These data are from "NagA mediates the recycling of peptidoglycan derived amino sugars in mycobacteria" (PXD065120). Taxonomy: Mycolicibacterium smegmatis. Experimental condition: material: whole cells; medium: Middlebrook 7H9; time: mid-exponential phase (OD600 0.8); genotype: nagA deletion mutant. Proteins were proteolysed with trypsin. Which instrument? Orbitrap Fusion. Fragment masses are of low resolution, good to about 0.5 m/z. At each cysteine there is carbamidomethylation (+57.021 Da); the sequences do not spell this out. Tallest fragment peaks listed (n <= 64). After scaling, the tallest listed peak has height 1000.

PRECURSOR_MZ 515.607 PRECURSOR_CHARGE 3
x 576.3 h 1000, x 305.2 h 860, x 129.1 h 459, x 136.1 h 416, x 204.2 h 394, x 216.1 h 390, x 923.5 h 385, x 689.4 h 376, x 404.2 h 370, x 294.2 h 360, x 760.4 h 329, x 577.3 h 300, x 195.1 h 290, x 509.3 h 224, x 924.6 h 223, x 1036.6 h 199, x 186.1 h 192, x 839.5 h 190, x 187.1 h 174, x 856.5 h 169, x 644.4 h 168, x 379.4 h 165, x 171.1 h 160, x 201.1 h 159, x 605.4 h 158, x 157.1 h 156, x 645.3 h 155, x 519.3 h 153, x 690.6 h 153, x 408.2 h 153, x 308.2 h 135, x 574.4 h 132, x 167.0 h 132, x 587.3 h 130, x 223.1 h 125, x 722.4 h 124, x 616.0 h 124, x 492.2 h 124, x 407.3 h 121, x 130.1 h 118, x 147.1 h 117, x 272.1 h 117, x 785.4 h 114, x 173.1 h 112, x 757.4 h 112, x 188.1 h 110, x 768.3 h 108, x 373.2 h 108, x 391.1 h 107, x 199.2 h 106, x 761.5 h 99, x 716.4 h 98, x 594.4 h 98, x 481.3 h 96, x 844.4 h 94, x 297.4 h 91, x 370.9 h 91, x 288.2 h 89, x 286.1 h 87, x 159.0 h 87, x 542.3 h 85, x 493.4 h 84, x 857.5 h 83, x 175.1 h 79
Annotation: 147.1 is y1, 204.2 is y2, 305.2 is y3, 404.2 is y4, 519.3 is y5, 576.3 is y6, 689.4 is y7, 760.4 is y8, 923.5 is y9, 1036.6 is y10, 587.3 is y11²⁺, 616.0 is y12²⁺, 722.4 is y14²⁺, 216.1 is b2, 509.3 is b5, 785.4 is b7, 856.5 is b8, 129.1 is y1-H2O, 288.2 is y3-NH3, 492.2 is b5-NH3, 605.4 is b6-NH3, 481.3 is a5, 594.4 is a6, 136.1 is imm Y, 577.3 is y6 13C, 761.5 is y8 13C, 857.5 is b8 13C, 924.6 is y9 13C
Possible sequences:
  TNVGHIYAIGDVTGK (prob. 0.99)
Intensity explained: 61%
Bonds covered: 14 of 14
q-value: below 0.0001
Source protein: Dihydrolipoyl dehydrogenase (lpd, I7FX95)
Protein positions: 299-313
Protein's organism: Mycolicibacterium smegmatis
Neutral mass: 1543.799 Da
Order taken from the database: none